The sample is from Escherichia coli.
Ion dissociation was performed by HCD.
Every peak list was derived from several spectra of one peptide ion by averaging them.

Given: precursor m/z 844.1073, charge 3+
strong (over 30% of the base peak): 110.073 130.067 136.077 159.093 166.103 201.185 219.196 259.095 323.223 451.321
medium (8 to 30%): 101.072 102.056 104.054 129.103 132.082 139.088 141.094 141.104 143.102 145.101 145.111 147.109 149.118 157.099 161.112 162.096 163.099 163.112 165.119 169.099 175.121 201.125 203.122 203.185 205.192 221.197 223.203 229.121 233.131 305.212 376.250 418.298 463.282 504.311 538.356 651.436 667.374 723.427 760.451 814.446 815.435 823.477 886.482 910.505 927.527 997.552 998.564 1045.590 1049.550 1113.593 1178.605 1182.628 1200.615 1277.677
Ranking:
1. [+304.2054]-AQYFLADSWFSSGDLSK[+304.2054] (99%)
PTMs: an iTRAQ 8-plex tag on the N-terminus and an iTRAQ 8-plex tag on K17
Elemental formula: C103[13C]14H172N26[15N]2O34
Explained intensity: 35%
Cleavages seen: 14 of 16
Order taken from the database: W9-F10, G13-D14
What each peak is: 101.072 = imm Q, 136.077 = imm Y, 159.093 = imm W, 305.212 = cleaved tag, 376.250 = b1, 451.321 = y1, 504.311 = b2, 538.356 = y2, 651.436 = y3, 667.374 = b3, 814.446 = b4, 823.477 = y5, 910.505 = y6, 927.527 = b5, 997.552 = y7, 998.564 = b6, 1113.593 = b7, 1182.628 = b8-18, 1200.615 = b8